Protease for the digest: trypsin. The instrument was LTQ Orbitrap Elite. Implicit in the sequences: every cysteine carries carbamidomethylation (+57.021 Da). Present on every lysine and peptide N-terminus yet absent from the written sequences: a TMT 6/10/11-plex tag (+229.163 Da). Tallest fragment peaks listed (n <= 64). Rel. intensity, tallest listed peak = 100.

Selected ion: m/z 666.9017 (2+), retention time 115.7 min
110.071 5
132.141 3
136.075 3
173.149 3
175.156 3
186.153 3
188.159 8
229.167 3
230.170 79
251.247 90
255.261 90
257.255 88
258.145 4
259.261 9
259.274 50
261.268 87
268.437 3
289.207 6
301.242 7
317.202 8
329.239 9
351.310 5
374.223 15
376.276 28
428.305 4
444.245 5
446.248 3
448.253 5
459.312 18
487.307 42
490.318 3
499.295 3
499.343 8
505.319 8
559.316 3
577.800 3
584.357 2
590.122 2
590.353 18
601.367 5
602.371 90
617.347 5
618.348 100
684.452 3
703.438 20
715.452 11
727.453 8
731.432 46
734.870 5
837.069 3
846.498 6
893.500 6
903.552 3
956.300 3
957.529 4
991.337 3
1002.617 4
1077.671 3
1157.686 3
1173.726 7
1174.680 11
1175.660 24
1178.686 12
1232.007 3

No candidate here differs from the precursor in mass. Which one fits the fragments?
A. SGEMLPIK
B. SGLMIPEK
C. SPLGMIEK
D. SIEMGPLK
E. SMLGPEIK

B (SGLMIPEK). Matches (b and y ions) = 4 for A, 11 for B, 5 for C, 3 for D and 5 for E.

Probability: 0.99
Explained peaks: y1 +K 376.28, y2 +E 505.32, y3 +P 602.37, y4 +I 715.45, y5 +M 846.50, b1 +S 317.20, b2 +G 374.22, b3 +L 487.31, b4 +M 618.35, b5 +I 731.43, b7 +PE 957.53, y3-H2O 584.36, a1 289.21, a3 459.31, a4 590.35, a5 703.44, tag ion 230.17